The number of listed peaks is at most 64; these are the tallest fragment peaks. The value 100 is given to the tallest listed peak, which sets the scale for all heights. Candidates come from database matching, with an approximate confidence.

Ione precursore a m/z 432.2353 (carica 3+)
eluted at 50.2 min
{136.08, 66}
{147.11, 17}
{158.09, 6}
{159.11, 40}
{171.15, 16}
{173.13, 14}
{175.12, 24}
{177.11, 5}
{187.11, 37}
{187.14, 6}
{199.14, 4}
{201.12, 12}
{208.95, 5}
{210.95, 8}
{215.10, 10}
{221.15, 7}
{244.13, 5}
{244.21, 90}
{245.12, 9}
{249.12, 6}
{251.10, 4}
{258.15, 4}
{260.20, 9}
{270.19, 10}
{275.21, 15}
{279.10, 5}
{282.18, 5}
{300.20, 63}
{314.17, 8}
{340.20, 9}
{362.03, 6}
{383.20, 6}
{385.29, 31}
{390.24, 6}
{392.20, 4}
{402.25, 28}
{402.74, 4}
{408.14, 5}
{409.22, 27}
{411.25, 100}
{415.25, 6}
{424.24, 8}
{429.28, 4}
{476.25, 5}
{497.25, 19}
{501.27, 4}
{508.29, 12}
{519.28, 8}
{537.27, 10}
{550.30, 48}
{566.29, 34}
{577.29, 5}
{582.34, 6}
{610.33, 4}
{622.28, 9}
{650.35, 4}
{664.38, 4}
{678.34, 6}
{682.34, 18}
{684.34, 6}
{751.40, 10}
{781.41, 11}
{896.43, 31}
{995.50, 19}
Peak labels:
mz,ion
147.11,y1
275.21,y2
390.24,y3
519.28,y4
682.34,y5
781.41,y6
896.43,y7
995.50,y8
201.12,b2
187.11,y3-NH3++
501.27,y4-H2O
282.18,b3-H2O
173.13,a2
314.17,VVD internal
408.14,YED internal
136.08,Y immonium
Potential peptides:
  LSVVDVYEDKK - near certain
Modified residues: none
Molecular formula: C58H95N13O20
Theoretical neutral mass: 1293.6816 Da
Cleavages seen: 9 of 10
Source protein: Transmembrane protein (EHI_109990, C4M3L7)
Position in protein: 28-38
Observed mass: 1293.684 Da
Stretches of unproven order: L1-S2

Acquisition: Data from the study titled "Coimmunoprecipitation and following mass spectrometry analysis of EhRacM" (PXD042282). Taxon: Entamoeba histolytica HM-1:IMSS. Sample details: strain: HM-1:IMSS; material: trophozoites; genotype: empty vector (pEhEx-HA mock); treatment: DSP crosslinking; medium: BIS medium; extract: anti-HA co-immunoprecipitation eluate. Cleaved with trypsin. Note that the instrument was Orbitrap Fusion Lumos.